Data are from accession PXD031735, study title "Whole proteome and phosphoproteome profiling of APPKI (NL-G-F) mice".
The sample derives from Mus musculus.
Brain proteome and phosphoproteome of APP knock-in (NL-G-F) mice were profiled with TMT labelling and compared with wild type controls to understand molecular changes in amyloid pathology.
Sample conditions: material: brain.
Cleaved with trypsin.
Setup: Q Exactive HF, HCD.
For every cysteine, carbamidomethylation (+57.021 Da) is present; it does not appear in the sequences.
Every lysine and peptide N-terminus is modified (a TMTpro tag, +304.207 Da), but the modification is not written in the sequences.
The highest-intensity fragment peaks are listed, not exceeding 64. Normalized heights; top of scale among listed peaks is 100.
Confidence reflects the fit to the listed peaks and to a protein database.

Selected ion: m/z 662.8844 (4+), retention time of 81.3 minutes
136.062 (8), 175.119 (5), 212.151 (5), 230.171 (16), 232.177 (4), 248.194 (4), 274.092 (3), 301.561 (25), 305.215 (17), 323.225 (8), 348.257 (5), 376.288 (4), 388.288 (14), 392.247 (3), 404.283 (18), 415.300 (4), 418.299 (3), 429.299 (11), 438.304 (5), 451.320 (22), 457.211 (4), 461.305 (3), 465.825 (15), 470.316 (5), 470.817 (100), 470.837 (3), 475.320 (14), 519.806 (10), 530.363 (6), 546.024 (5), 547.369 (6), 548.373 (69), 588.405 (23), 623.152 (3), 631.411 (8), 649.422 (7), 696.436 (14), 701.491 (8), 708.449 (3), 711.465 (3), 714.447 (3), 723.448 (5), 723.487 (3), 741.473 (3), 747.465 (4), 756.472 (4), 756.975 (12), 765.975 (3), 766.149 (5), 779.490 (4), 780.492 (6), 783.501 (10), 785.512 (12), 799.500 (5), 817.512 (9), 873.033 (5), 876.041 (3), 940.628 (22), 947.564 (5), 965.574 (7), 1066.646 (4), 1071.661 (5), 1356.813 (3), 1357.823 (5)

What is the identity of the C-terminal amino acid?
Lysine [K].

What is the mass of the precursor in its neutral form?
From (m/z − 1.00728) × 4 we get 2647.508 Da.

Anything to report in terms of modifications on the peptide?
Yes. Mods: phosphorylation on T6 and phosphorylation on S10.

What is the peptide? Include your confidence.
  VAIIRT[Phospho]PPKS[Phospho]PATPK - 98%

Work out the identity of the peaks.
305.215 = tag ion, 376.288 = a1, 404.283 = b1, 429.299 = b5 2+, 451.320 = y1, 470.817 = b6-H3PO4 2+, 475.320 = b2, 519.806 = b6 2+, 530.363 = y2-H2O, 548.373 = y2, 588.405 = b3, 631.411 = y3-H2O, 649.422 = y3, 701.491 = b4, 708.449 = y8-H3PO4 2+, 756.975 = y9-H3PO4 2+, 799.500 = y5-H2O, 817.512 = y5, 940.628 = b6-H3PO4

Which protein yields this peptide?
Microtubule-associated protein 2 (Map2, P20357), residues 1645 to 1659.

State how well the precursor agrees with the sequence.
Against the calculated m/z of 662.8835, the error is +1.4 ppm.